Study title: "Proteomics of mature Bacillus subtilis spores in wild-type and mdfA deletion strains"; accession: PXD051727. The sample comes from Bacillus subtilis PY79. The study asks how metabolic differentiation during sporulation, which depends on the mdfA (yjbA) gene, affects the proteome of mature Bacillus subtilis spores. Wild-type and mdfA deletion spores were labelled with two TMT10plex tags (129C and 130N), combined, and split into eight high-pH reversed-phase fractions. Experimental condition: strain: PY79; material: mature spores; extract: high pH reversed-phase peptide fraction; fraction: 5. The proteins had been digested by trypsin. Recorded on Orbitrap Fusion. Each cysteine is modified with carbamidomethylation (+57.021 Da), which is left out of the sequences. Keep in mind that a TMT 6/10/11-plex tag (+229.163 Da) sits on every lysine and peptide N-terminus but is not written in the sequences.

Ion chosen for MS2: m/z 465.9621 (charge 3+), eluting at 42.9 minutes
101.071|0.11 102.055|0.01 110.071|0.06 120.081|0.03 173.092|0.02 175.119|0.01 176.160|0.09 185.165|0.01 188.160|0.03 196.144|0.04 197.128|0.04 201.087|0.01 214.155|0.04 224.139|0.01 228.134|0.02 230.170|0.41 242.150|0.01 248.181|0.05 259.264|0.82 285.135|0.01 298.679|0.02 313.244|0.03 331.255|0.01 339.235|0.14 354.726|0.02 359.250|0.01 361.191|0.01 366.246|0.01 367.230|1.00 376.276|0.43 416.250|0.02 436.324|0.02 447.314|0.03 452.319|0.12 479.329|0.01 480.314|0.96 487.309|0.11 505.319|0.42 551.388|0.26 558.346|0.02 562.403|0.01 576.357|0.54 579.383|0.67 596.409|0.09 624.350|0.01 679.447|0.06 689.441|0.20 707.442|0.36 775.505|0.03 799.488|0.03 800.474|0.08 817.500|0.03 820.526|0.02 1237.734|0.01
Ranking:
1) HLVQLAEK (99%)
Modifications: only the fixed ones
Molecular formula: C58[13C]8H112N14[15N]2O16
Theoretical neutral mass: 1394.8651 Da
Precursor error: -0.5 ppm
Share of listed intensity explained: 80%
Backbone bonds with an ion: 7 of 7
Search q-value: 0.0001
From protein: Putative aminopeptidase YhfE (yhfE, O07603)
Protein positions: 273-280
Neutral mass: 1394.864 Da
Order taken from the database: none
Explained peaks:
m/z 376.276: y1+
m/z 505.319: y2+
m/z 576.357: y3+
m/z 689.441: y4+
m/z 817.500: y5+
m/z 367.230: b1+
m/z 480.314: b2+
m/z 579.383: b3+
m/z 707.442: b4+
m/z 820.526: b5+
m/z 359.250: y1-NH3+
m/z 487.309: y2-H2O+
m/z 558.346: y3-H2O+
m/z 799.488: y5-H2O+
m/z 800.474: y5-NH3+
m/z 339.235: a1+
m/z 452.319: a2+
m/z 551.388: a3+
m/z 679.447: a4+
m/z 173.092: internal AE-CO
m/z 201.087: internal AE
m/z 214.155: internal QL-CO
m/z 228.134: internal VQ
m/z 242.150: internal QL
m/z 101.071: Q immonium
m/z 102.055: E immonium
m/z 110.071: H immonium
m/z 230.170: tag ion